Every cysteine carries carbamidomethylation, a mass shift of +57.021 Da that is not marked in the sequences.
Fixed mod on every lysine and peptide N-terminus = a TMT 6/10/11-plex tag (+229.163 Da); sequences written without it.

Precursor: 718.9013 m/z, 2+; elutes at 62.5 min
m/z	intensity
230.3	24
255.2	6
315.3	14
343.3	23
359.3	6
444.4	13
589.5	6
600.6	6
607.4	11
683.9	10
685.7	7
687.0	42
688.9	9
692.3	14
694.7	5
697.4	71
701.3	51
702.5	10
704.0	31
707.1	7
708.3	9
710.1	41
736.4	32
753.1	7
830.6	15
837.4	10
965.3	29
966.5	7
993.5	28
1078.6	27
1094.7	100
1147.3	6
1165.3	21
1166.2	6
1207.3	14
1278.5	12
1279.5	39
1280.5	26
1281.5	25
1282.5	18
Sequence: ITYETQISPR
Confidence in the match: very high, 99%
Close rivals: none
Chemical formula: C61[13C]4H106N15[15N]O20
Calculated monoisotopic mass: 1435.7874 Da
Intensity explained: 52%
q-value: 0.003
Protein: Inhibitor of nuclear factor kappa-B kinase subunit beta (IKBKB, O14920)
Precursor neutral mass: 1435.788 Da
Fragment ions: 255.2 (y(2)-NH3) | 315.3 (a(1)) | 343.3 (b(1)) | 359.3 (y(3)) | 444.4 (b(2)) | 589.5 (b(3)-H2O) | 600.6 (y(5)) | 607.4 (b(3)) | 701.3 (y(6)) | 708.3 (a(4)) | 710.1 (parent-H2O^2+) | 736.4 (b(4)) | 830.6 (y(7)) | 837.4 (b(5)) | 965.3 (b(6)) | 966.5 (b(6) isotope) | 993.5 (y(8)) | 1078.6 (b(7)) | 1094.7 (y(9))

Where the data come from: This sample is of Homo sapiens origin. Sample conditions: run type: fraction series; material: hiPSC-derived pancreatic endocrine cells and adult pancreatic islets (mixed in TMT pool); extract: basic pH reversed-phase peptide fraction. Enzyme used for proteolysis: trypsin. Measured on Orbitrap Fusion (CID). Expect fragment mass errors of up to 0.5 m/z.